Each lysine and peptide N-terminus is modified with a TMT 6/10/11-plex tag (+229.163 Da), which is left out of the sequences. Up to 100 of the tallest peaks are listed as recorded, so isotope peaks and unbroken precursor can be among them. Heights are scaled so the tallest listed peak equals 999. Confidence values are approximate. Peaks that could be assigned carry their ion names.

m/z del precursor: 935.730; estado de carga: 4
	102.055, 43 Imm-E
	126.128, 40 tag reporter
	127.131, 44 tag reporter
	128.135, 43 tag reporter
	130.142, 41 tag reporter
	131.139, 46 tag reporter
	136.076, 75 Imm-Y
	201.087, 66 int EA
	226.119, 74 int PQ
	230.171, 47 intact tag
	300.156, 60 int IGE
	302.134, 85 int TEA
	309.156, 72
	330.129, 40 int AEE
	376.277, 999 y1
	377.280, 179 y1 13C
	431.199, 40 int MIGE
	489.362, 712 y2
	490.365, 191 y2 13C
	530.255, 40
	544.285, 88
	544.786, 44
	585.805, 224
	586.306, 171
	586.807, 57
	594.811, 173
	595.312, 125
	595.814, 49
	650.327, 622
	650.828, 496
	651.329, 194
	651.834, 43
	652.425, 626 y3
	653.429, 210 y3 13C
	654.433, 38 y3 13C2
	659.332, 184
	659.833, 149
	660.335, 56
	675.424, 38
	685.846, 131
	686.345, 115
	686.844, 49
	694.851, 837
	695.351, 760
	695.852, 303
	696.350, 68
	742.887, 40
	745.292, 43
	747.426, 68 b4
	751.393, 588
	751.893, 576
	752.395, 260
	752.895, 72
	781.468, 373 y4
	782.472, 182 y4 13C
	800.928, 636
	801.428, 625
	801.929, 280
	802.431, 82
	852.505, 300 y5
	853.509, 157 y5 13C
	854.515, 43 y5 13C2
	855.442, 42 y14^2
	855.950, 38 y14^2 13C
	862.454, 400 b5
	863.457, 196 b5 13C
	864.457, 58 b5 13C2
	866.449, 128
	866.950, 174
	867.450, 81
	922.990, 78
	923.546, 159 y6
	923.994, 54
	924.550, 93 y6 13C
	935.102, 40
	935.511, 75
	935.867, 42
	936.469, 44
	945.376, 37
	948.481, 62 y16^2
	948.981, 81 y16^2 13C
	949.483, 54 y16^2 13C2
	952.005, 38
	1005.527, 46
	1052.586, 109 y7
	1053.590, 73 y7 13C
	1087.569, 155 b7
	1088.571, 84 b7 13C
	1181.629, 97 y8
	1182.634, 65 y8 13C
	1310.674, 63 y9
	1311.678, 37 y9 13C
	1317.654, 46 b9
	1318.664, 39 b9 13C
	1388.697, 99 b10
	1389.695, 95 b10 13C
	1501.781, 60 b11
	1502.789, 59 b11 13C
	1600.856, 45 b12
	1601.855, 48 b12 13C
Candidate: LFEQDPQTEAIVMIGEIGGTAEEEAAEYIK (prob. 0.90)
Modifications: only the fixed ones
Elemental formula: C160[13C]8H265N35[15N]2O56S
Bond coverage: 18 of 29
Measured neutral mass: 3738.891 Da
Order taken from the database: L1-Q4, P6-Q7, T8-E9, M13-I14, G15-E16, I17-A21

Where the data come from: The proteins were cleaved with trypsin. The method of fragmentation was HCD.